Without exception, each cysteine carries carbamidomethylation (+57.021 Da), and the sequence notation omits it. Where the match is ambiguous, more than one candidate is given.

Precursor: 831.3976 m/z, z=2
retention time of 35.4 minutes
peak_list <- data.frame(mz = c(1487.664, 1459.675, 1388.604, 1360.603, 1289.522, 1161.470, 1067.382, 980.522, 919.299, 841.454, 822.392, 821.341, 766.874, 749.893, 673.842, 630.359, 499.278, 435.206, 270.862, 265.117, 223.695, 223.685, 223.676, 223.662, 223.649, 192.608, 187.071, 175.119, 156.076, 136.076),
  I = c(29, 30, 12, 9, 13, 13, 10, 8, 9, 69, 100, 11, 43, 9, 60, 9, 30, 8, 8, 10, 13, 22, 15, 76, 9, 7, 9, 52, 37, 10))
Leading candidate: EGEGYERPNEGAVVR - very strong
Modifications: none
Chemical formula: C69H108N22O26
Theoretical neutral mass: 1660.7805 Da
Intensity explained: 68%
Bonds covered: 10 of 14
Observed mass: 1660.781 Da
Assigned peaks: {"imm(Y)": 136.076, "y1": 175.119, "b2": 187.071, "y9++": 499.278, "y6": 630.359, "y12++": 673.842, "y14++": 766.874, "b7": 821.341, "precursor-H2O++": 822.392, "y8": 841.454, "y9-NH3": 980.522, "b10": 1161.470, "b12": 1289.522, "a13": 1360.603, "b13": 1388.604, "a14": 1459.675, "b14": 1487.664}

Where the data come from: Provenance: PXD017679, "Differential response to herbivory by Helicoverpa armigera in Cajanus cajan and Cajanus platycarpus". Sample: Cajanus cajan. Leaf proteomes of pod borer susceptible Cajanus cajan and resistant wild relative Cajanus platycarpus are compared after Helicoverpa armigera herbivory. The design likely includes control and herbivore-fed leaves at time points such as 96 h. Leaf protein extraction, FASP digestion with trypsin, C18 stage-tip cleanup, LC-MS/MS on Q Exactive HF. Recorded for this sample: material: leaf. The proteins had been digested by trypsin. Instrument | Q Exactive HF.